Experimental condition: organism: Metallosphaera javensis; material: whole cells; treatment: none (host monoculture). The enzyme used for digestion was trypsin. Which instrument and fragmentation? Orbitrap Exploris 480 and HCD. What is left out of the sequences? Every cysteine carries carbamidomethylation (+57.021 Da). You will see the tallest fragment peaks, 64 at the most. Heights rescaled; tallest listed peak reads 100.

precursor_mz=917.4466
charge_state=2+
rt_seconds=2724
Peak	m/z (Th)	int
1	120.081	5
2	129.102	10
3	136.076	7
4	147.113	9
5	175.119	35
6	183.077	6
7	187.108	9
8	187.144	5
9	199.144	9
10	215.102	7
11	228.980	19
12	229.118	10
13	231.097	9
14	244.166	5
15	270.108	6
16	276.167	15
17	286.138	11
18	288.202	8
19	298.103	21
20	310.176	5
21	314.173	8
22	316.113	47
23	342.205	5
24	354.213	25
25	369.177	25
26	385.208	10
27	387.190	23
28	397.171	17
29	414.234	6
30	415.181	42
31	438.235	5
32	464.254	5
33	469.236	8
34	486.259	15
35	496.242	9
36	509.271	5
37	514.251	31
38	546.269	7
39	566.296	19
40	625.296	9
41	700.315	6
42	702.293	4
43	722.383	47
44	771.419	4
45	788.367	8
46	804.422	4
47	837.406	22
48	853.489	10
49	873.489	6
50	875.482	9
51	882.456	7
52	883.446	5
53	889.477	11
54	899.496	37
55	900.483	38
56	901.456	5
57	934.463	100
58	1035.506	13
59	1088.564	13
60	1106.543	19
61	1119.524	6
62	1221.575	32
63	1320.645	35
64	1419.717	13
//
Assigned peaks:
129.102	y1-H2O
136.076	imm. Y
147.113	y1
183.077	b2-H2O
187.108	int. DV-CO
199.144	int. VV
215.102	int. DV
270.108	int. PN[Deamidated]G
286.138	int. ADV
298.103	b3-H2O
310.176	y2
314.173	int. DVV
316.113	b3
369.177	int. PN[Deamidated]GV
385.208	int. ADVV
387.190	a4
397.171	b4-H2O
415.181	b4
438.235	y3
486.259	a5
496.242	b5-H2O
509.271	y4
514.251	b5
566.296	y5
722.383	y7
837.406	y8
934.463	y9
1035.506	y10
1106.543	y11
1221.575	y12
1320.645	y13
1419.717	y14
Candidate: EADVVVDATPN[Deamidated]GVGAQYK
Confidence: confident
Chemical formula: C79H124N20O30
Intensity explained: 65%